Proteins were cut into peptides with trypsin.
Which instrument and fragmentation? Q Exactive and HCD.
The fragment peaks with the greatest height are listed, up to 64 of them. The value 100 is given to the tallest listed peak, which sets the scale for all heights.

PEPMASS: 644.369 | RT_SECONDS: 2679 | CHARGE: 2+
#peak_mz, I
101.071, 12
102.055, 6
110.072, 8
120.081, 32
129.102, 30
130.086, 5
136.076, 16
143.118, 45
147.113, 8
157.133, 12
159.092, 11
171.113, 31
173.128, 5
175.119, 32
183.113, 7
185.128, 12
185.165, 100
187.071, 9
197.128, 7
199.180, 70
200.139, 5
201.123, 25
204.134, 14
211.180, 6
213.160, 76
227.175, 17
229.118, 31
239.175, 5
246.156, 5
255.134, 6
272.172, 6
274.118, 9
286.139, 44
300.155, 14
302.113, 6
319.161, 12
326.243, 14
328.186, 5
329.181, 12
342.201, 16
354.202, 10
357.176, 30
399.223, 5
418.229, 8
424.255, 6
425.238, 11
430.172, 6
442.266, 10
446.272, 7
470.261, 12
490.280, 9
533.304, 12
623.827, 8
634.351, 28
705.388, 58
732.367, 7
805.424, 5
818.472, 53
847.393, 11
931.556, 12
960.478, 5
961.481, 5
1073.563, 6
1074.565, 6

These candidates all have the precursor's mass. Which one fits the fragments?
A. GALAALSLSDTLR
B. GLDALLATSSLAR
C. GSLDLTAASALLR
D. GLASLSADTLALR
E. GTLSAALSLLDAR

The answer is B.

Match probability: 0.99
Marked peaks: 143.118 [a2], 171.113 [b2], 175.119 [y1], 246.156 [y2], 286.139 [b3], 300.155 [internal LDA], 329.181 [a4], 357.176 [b4], 442.266 [a5], 446.272 [y4], 470.261 [b5], 533.304 [y5], 634.351 [y6], 705.388 [y7], 818.472 [y8], 931.556 [y9]